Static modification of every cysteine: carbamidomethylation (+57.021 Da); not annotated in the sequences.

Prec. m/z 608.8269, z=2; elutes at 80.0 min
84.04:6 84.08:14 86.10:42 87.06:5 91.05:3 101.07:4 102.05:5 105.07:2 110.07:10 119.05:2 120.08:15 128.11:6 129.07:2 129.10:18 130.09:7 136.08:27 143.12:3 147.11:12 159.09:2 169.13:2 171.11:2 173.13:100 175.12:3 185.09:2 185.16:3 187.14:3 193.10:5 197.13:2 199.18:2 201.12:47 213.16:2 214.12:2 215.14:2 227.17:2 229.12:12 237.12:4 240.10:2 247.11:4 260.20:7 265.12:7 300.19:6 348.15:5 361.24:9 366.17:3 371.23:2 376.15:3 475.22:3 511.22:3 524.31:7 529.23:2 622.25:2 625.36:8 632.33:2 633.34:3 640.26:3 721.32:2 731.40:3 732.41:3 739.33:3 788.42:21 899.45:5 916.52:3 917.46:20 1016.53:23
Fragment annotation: 84.04 (imm E-H2O), 84.08 (imm K-NH3), 86.10 (imm L/I), 102.05 (imm E), 129.10 (y1-H2O), 130.09 (y1-NH3), 136.08 (imm Y), 147.11 (y1), 173.13 (a2), 185.16 (internal IV-CO), 187.14 (internal TL-CO), 197.13 (internal TL-H2O), 201.12 (b2), 213.16 (internal IV), 215.14 (internal TL), 229.12 (internal VE), 237.12 (internal YT-CO), 247.11 (internal YT-H2O), 260.20 (y2), 265.12 (internal YT), 300.19 (b3), 348.15 (internal TYT-H2O), 361.24 (y3), 366.17 (internal TYT), 524.31 (y4), 529.23 (internal YTYT), 625.36 (y5), 788.42 (y6), 899.45 (y7-H2O), 917.46 (y7), 1016.53 (y8)
Suggested sequence: SIVEYTYTLK
Match confidence: confident
Other possibilities: none
Modified residues: none; Elemental formula: C57H89N11O18; Calculated monoisotopic mass: 1215.6387 Da; Bond coverage: 8 of 9; Observed mass: 1215.639 Da

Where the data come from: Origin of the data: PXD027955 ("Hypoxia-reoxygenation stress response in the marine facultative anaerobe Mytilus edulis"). Species sampled: Mytilus edulis. Enzyme: trypsin. The measurements were made on Q Exactive.